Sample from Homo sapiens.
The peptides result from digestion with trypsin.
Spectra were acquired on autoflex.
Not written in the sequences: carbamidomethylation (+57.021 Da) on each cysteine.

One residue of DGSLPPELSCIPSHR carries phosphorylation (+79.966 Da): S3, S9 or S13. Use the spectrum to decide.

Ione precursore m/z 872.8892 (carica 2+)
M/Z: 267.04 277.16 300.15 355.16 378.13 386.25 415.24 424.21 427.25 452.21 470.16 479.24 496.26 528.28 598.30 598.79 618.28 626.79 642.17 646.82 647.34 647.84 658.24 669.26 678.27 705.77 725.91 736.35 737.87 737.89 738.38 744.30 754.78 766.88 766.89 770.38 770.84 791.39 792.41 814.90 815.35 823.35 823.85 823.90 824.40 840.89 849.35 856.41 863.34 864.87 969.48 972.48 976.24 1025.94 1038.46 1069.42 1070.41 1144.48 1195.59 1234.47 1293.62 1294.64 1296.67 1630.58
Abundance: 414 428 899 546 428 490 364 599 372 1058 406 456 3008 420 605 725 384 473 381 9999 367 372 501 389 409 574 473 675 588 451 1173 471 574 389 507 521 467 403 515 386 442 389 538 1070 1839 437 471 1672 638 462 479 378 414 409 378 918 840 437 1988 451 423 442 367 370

Localized to S3: DGS(ph)LPPELSCIPSHR. A modification at S3 accounts for y11(2+) at 646.82, y7 at 856.41 and y10 at 1195.59, whereas one at S9 does not. The ions y4 at 496.26, y11(2+) at 646.82 and y10 at 1195.59 fit S3 and not S13.

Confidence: confident
Fragment matches: {"496.26": "y4", "856.41": "y7", "969.48": "y8", "1195.59": "y10", "598.30": "y10(2+)", "646.82": "y11(2+)", "479.24": "y4-NH3", "737.89": "y13-H3PO4(2+)", "355.16": "b4-H3PO4", "452.21": "b5-H3PO4", "791.39": "b8-H3PO4", "1038.46": "b10-H3PO4", "823.90": "precursor-H3PO4(2+)", "824.40": "precursor-H3PO4(2+) iso1"}